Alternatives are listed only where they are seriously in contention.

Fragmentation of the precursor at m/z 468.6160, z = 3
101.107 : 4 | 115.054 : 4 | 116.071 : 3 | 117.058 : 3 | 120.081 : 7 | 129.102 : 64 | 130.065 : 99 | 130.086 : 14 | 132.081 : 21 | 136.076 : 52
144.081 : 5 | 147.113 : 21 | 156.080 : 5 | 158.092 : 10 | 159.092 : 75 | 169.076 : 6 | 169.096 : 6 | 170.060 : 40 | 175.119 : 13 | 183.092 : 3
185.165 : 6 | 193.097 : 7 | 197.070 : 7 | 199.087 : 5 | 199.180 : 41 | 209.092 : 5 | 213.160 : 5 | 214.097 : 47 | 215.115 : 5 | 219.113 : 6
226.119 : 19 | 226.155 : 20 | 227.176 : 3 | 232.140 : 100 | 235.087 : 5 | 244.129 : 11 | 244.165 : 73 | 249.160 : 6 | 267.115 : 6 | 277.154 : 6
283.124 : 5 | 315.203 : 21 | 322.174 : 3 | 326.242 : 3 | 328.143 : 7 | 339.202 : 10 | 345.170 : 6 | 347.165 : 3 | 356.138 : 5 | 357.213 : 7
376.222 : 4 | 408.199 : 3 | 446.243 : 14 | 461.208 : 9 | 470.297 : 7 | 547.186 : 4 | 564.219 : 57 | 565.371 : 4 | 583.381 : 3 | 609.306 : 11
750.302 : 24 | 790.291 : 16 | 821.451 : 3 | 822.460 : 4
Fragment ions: 244.165 [y2+], 129.102 [y1-H2O+], 136.076 [imm(Y)], 199.180 [a2+], 147.113 [y1+], 315.203 [y3+], 226.155 [y2-H2O+], 446.243 [y4+], 130.086 [y1-NH3+], 609.306 [y5+], 470.297 [b4+], 357.213 [int IDK], 215.115 [y4-NH3++], 101.107 [imm(K)], 565.371 [b5-H2O+], 376.222 [int VLY], 822.460 [y7+ 13C], 821.451 [y7+], 227.176 [b2+], 326.242 [int LVL], 583.381 [b5+]
Proposed peptides:
1) LIDKLVLYMAPK [very high]
Mods: none
Chemical formula: C67H114N14O16S
Explained intensity: 35%
Cleavages seen: 8 of 11
Source protein: Riboflavin biosynthesis protein RibD (ribD, A0A0B6AE32)
Protein's organism: Priestia megaterium
Neutral mass: 1402.826 Da

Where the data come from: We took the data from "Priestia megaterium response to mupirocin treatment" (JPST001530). Sample origin: Priestia megaterium NBRC 15308 = ATCC 14581. Digestion: trypsin. The spectra were recorded on Q Exactive.